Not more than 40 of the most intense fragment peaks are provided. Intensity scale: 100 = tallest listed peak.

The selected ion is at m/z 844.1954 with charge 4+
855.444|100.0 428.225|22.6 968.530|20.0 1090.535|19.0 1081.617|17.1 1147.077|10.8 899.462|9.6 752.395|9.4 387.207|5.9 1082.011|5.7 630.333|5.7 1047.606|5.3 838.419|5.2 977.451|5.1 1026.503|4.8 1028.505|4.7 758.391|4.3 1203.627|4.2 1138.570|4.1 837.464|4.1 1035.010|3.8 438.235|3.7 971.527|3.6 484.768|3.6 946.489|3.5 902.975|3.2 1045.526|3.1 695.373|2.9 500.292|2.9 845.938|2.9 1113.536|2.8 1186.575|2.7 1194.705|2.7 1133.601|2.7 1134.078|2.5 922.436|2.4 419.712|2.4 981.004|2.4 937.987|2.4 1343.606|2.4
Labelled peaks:
- y5, 630.33
- y6 +Q, 758.39
- y7 +P, 855.44
- y7^2+, 428.23
- y8 +I, 968.53
- y8^2+, 484.77
- y9 +I, 1081.62
- y10 +I, 1194.71
- b3 +IIC[Carbamidomethyl], 387.21
- b4 +I, 500.29
- b7 +LSH, 837.46
- b9 +PI, 1047.61
- b16^2+, 902.98
- b17^2+ +S, 946.49
- b18^2+ +C[Carbamidomethyl], 1026.50
- b19^2+ +Q, 1090.54
- b20^2+ +I, 1147.08
- b21^2+ +I, 1203.63
- y7-NH3, 838.42
- y7-NH3^2+, 419.71
- b20-NH3^2+, 1138.57
What it could be: {"IIC[Carbamidomethyl]ILSHPIKNTNDANSC[Carbamidomethyl]QIIIPQNQVNR": 0.99}
Calculated monoisotopic mass: 3372.7395 Da | Mass error: +3.9 ppm | Share of listed intensity explained: 77% | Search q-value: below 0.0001 | Neutral mass: 3372.752 Da | Residues the ladder does not order: I1-C3, L5-H7, P8-I9, K10-N16, N25-R29

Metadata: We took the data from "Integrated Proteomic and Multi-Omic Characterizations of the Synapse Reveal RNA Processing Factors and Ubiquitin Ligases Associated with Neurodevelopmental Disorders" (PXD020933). Organisms in this study: Homo sapiens and Mus musculus. The sample: strain: hiPSC-derived induced neurons; material: induced neurons; time: 3 weeks; extract: postsynaptic density fraction. Peptides were produced with trypsin as the protease. MS2 spectra: HCD, acquired on Q Exactive.